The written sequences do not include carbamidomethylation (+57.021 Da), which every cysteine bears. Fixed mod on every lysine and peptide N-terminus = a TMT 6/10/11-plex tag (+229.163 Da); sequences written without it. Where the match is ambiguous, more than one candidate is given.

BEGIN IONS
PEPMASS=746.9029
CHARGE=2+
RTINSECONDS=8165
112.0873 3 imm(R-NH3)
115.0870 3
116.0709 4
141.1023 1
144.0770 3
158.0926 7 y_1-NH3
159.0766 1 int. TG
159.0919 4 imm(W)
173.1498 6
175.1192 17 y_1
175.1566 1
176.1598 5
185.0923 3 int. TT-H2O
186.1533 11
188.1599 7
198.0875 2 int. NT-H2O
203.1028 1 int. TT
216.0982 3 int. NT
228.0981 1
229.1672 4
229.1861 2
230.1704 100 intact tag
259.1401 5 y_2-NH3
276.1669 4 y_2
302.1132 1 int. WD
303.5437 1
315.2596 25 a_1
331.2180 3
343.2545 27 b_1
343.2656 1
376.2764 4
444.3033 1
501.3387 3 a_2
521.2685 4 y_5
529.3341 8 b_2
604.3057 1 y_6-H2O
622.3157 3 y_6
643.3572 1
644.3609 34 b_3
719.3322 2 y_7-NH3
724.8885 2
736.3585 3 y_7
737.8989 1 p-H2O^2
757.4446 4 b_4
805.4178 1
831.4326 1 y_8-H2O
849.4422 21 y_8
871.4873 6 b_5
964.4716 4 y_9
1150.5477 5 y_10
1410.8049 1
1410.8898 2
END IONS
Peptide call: LWDLNTGSTTR [0.99]
Modified residues: only the fixed ones
Formula: C62[13C]4H106N17[15N]O21
Monoisotopic mass: 1491.7884 Da
Mass error: +1.9 ppm
Share of listed intensity explained: 82%
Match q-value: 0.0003
Taxon: Emiliania huxleyi
Measured neutral mass: 1491.791 Da

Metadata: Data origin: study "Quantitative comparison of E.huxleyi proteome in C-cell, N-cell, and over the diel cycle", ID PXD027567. Sample organism: Emiliania huxleyi. The digesting enzyme was trypsin. Instrument = Q Exactive HF; fragmentation = HCD.